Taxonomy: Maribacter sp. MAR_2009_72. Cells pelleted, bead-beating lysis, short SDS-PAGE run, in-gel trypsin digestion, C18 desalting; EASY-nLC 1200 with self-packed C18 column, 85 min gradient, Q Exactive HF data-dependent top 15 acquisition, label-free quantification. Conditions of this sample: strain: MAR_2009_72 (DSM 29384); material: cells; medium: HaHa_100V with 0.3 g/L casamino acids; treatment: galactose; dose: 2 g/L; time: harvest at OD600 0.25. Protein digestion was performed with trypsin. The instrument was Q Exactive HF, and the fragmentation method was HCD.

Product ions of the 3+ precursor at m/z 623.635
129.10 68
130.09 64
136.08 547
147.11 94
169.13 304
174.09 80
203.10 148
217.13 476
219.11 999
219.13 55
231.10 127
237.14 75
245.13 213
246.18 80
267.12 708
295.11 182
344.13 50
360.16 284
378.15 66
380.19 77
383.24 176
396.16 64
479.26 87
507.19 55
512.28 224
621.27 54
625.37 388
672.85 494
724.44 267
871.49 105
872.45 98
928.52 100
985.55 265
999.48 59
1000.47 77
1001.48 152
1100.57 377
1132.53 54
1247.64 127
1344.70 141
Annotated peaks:
147.11: y1
246.18: y2
383.24: y3
512.28: y4
625.37: y5
724.44: y6
928.52: y8
985.55: y9
1100.57: y10
1247.64: y11
1344.70: y12
672.85: y12^2
295.11: b2
396.16: b3
129.10: y1-H2O
130.09: y1-NH3
378.15: b3-H2O
507.19: b4-H2O
267.12: a2
203.10: int TE-CO
217.13: int PF-CO
231.10: int TE
237.14: int HV
245.13: int PF
360.16: int PFD
380.19: int IEH
479.26: int VIEH
621.27: int PFDGGF
136.08: Imm-Y
Top hit: YMTEPFDGGFVIEHVK
Reliability: high
Modifications: none
Cleavages seen: 13 of 15
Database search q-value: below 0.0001
Neutral mass: 1867.883 Da